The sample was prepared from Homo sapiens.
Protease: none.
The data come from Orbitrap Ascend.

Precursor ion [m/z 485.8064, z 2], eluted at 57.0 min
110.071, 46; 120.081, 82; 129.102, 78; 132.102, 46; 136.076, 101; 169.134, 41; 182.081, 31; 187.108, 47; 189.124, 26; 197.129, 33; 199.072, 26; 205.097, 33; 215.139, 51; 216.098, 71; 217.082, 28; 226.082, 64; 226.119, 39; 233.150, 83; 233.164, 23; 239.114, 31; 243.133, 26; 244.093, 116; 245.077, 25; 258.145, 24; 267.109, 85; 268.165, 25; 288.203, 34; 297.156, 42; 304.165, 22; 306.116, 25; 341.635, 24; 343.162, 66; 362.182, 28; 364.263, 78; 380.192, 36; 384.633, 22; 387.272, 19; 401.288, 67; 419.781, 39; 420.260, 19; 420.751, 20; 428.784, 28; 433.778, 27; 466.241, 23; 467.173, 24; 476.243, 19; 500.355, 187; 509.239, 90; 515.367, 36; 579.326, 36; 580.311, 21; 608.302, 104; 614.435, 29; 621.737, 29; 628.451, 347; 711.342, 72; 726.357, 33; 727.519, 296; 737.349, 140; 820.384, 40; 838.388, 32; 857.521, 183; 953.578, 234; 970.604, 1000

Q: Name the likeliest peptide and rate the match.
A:
1. NEVKVLRL | very high

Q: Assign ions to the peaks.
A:
132.102	y1
216.098	a2
226.082	b2-H2O
244.093	b2
288.203	y2
343.162	b3
364.263	y6^2
401.288	y3
419.781	y7-H2O^2
420.260	b7^2
428.784	y7^2
500.355	y4
628.451	y5
727.519	y6
970.604	precursor

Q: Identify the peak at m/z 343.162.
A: The peak at m/z 343.162 belongs to b3, i.e. the first 3 residues (NEV), charge 1+.

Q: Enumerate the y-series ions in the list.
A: y1, y2, y3, y4, y5, y6 and y7.